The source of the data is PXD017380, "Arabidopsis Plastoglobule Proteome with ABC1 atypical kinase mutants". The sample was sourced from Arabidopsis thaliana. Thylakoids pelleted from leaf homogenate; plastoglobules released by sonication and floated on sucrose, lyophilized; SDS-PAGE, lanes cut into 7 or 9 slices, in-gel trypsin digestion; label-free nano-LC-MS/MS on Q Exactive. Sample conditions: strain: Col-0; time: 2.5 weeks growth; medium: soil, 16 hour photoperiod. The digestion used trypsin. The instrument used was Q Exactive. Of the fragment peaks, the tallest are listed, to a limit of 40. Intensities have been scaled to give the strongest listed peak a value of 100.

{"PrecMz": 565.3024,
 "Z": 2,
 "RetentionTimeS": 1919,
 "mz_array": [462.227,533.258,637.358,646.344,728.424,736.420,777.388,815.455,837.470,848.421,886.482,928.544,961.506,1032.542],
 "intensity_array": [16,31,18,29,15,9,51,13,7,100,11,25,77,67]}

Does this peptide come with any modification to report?
No, there is none to report.

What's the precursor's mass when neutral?
Take the m/z, subtract 1.00728, multiply what remains by 2, and you get 1128.590 Da.

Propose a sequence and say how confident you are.
PAIAMIADAEK
How sure: 99%

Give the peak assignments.
533.258 is y5; 646.344 is y6 +I; 777.388 is y7 +M; 848.421 is y8 +A; 961.506 is y9 +I; 1032.542 is y10 +A

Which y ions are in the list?
y5, y6, y7, y8, y9 and y10.

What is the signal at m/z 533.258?
You are looking at y5 at m/z 533.258, which corresponds to the last 5 residues (ADAEK), charge 1+.

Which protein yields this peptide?
Bifunctional L-3-cyanoalanine synthase/cysteine synthase C1, mitochondrial (CYSC1, Q9S757), residues 93 to 103; it is shared, with other genes numbering 1.